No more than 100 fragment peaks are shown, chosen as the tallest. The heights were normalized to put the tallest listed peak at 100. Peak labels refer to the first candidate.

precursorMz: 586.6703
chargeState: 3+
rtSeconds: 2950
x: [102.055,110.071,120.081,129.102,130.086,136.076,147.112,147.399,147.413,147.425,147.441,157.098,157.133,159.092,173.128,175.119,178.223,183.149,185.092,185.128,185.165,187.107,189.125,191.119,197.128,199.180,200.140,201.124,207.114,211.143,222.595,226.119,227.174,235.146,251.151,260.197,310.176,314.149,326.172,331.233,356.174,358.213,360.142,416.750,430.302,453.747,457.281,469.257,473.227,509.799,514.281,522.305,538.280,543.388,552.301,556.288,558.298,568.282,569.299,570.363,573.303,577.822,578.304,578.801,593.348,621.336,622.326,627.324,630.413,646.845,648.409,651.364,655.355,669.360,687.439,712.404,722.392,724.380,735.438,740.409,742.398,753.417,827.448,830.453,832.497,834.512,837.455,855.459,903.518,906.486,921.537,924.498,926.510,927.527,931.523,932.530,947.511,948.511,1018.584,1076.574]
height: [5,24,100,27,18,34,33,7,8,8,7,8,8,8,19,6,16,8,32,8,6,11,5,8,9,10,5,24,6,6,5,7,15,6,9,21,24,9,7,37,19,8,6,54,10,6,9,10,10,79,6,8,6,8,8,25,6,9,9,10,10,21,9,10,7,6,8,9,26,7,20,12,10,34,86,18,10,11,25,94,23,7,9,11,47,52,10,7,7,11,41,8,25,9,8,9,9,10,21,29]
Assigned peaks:
147.11,y1 +K
260.20,y2 +L
331.23,y3 +A
430.30,y4 +V
543.39,y5 +L
630.41,y6 +S
687.44,y7 +G
834.51,y8 +F
921.54,y9 +S
1018.58,y10 +P
509.80,y10^2
356.17,b3 +FAH
469.26,b4 +L
556.29,b5 +S
669.36,b6 +L
740.41,b7 +A
837.46,b8 +P
924.50,b9 +S
129.10,y1-H2O
130.09,y1-NH3
903.52,y9-H2O
593.35,y12-NH3^2
538.28,b5-H2O
651.36,b6-H2O
722.39,b7-H2O
906.49,b9-H2O
453.75,b9-H2O^2
191.12,a2
712.40,a7
157.10,internal PS-CO
157.13,internal LA-CO
173.13,internal LS-CO
185.09,internal PS
185.13,internal LA
201.12,internal LS
251.15,internal HL
110.07,Imm-H
120.08,Imm-F
Top hit: FAHLSLAPSFGSLVALK
Match probability: 0.99
Not ruled out: n/a
Modified residues: none | Chemical formula: C84H132N20O21 | Mass error: +0.8 ppm | Explained intensity: 57% | Order taken from the database: F1-H3

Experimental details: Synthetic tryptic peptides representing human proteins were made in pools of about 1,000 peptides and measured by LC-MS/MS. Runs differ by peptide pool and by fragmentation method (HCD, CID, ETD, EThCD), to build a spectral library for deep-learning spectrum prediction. The sample: run type: standard; material: synthetic tryptic peptide pool. MS instrument: Orbitrap Fusion ETD | fragmentation: HCD. The sample consists of synthetic peptides.